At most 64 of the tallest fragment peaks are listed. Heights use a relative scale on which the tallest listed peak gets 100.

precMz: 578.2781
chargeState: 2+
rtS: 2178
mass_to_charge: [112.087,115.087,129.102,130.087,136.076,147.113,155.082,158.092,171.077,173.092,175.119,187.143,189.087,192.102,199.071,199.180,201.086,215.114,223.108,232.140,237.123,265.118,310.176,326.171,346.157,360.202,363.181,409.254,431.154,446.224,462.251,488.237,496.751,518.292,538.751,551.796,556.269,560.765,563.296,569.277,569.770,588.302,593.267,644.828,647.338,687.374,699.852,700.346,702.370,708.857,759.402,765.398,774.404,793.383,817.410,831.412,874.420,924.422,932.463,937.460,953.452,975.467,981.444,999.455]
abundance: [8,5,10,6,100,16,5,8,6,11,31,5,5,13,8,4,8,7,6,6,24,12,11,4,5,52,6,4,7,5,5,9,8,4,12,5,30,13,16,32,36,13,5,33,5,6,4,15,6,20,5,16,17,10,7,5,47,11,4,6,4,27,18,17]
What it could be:
1. YTGDRTVMGR - probable, 90%
Mods: none
Matched intensity: 57%
Bonds covered: 8 of 9
Order not shown by the fragments: G3-D4
Peak identities: y1 at 175.119; y2 at 232.140; y3 at 363.181; y4 at 462.251; y5 at 563.296; y6²⁺ at 360.202; y8²⁺ at 446.224; y9²⁺ at 496.751; b2 at 265.118; b5 at 593.267; b7 at 793.383; b8 at 924.422; b9 at 981.444; y1-NH3 at 158.092; y2-NH3 at 215.114; y3-NH3 at 346.157; y6-NH3 at 702.370; y8-NH3 at 874.420; y9-NH3 at 975.467; y9-NH3²⁺ at 488.237; a2 at 237.123; a9 at 953.452; precursor-H2O²⁺ at 569.277; precursor-NH3²⁺ at 569.770; imm. R-NH3 at 112.087; imm. Y at 136.076

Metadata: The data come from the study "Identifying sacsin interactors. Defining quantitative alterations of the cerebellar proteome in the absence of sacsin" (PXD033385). Species listed for the study: Homo sapiens and Mus musculus. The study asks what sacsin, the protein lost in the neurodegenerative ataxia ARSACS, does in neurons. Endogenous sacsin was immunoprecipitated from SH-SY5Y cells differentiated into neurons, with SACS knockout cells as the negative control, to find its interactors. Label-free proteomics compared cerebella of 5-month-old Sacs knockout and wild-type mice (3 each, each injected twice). Experimental condition: strain: C57BL/6; material: cerebellum; genotype: wild type; extract: whole tissue lysate (8 M urea); method: Orbitrap Exploris 480. Enzymatic digestion was performed using trypsin. The method of fragmentation was HCD.